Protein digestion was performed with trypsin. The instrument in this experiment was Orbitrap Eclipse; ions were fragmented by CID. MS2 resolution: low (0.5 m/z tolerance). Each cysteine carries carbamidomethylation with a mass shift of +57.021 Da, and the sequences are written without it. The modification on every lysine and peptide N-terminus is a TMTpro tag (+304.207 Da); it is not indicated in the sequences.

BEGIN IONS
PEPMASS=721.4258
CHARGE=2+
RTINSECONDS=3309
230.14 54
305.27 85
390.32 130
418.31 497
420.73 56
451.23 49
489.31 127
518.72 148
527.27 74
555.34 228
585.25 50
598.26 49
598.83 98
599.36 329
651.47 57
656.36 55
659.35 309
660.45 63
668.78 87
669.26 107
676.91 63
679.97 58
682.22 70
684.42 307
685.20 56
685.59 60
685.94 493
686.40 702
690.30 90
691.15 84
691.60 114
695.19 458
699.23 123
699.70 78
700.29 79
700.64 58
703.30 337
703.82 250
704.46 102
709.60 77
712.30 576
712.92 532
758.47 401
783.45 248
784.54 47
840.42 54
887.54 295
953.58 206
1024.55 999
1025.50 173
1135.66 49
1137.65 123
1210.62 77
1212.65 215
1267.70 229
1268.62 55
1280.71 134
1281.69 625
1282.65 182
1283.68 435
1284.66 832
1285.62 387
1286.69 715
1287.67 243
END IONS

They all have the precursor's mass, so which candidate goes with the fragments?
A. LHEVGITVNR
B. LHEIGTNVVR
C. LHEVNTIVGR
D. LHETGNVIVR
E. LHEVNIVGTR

A.

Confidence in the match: very strong
Interpreted peaks: 390.32 = a1, 418.31 = b1, 420.73 = b5++, 489.31 = y4, 527.27 = a2, 555.34 = b2, 585.25 = y5-NH3, 656.36 = a3, 659.35 = y6, 660.45 = y6 M+1, 684.42 = b3, 712.30 = p-H2O++, 758.47 = y7, 783.45 = b4, 784.54 = b4 M+1, 840.42 = b5, 887.54 = y8, 953.58 = b6, 1024.55 = y9, 1025.50 = y9 M+1, 1135.66 = b8-H2O, 1267.70 = b9, 1268.62 = b9 M+1